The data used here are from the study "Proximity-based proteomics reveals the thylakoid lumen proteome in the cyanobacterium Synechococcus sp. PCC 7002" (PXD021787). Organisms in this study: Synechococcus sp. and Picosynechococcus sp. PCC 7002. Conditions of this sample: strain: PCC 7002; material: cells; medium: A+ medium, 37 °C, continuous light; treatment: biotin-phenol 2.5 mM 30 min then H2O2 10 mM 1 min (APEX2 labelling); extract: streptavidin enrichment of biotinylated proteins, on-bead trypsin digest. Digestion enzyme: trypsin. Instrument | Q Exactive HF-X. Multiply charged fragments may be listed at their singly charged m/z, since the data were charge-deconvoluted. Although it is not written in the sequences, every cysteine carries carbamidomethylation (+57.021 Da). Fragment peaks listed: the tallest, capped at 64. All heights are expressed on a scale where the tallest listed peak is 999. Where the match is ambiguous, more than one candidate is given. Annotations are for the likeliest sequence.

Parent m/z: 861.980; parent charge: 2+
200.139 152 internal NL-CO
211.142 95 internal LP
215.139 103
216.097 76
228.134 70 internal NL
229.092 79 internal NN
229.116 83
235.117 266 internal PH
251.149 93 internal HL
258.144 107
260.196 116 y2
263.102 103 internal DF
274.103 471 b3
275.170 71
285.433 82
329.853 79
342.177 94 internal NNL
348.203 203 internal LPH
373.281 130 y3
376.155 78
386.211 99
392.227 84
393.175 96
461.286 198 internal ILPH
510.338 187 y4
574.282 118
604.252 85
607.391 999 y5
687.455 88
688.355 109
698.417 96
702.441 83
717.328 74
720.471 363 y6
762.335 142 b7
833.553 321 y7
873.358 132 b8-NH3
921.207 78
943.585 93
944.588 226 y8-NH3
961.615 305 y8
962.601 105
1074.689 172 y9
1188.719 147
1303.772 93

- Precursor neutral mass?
  The value is 1721.945 Da, the product of (m/z − 1.00728) and 2.

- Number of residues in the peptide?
  15 residues long.

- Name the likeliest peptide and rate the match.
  {"SADFNNLQILPHLLK": 0.99}

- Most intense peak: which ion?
  That's y5 at m/z 607.391, in other words the last 5 residues (PHLLK), charge 1+.

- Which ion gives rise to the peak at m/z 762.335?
  m/z 762.335 is labelled b7, which refers to the first 7 residues (SADFNNL), charge 1+.